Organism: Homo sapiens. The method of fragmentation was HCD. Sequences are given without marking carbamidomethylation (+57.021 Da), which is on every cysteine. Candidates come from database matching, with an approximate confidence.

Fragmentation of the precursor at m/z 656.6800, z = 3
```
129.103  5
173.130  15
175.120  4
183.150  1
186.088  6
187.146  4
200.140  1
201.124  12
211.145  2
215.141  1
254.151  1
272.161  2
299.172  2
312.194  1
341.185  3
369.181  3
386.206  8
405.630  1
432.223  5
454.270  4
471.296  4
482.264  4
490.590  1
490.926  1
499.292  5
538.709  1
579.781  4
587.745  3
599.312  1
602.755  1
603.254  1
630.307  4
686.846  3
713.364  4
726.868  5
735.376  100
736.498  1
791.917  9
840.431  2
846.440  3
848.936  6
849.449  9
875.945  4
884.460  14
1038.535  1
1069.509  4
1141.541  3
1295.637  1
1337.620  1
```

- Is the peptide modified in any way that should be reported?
  Modifications to report: none.

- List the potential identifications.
  SLANIPLTPETQRDQER
Probability correct: 99%

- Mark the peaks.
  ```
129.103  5 [n/a]
173.130  15 [a2]
175.120  4 [y1]
183.150  1 [internal IP-CO]
186.088  6 [internal AN]
187.146  4 [internal LT-CO]
200.140  1 [n/a]
201.124  12 [b2]
211.145  2 [internal IP]
215.141  1 [internal LT]
254.151  1 [b3-H2O]
272.161  2 [b3]
299.172  2 [internal LAN]
312.194  1 [internal PLT]
341.185  3 [n/a]
369.181  3 [b4-NH3]
386.206  8 [b4]
405.630  1 [n/a]
432.223  5 [y3]
454.270  4 [n/a]
471.296  4 [a5]
482.264  4 [b5-NH3]
490.590  1 [n/a]
490.926  1 [n/a]
499.292  5 [b5]
538.709  1 [n/a]
579.781  4 [y9^2+]
587.745  3 [n/a]
599.312  1 [n/a]
602.755  1 [n/a]
603.254  1 [n/a]
630.307  4 [y10^2+]
686.846  3 [y11^2+]
713.364  4 [n/a]
726.868  5 [y12-NH3^2+]
735.376  100 [y12^2+]
736.498  1 [n/a]
791.917  9 [y13^2+]
840.431  2 [y14-NH3^2+]
846.440  3 [n/a]
848.936  6 [y14^2+]
849.449  9 [n/a]
875.945  4 [y15-NH3^2+]
884.460  14 [y15^2+]
1038.535  1 [n/a]
1069.509  4 [n/a]
1141.541  3 [y9-NH3]
1295.637  1 [n/a]
1337.620  1 [n/a]
```

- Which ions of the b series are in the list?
  b2, b3, b4 and b5.

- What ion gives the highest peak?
  The annotation at m/z 735.376 is y12^2+, which stands for the last 12 residues (PLTPETQRDQER), charge 2+.

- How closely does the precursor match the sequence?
  Using the theoretical m/z of 656.6763, one obtains an error of +5.6 ppm.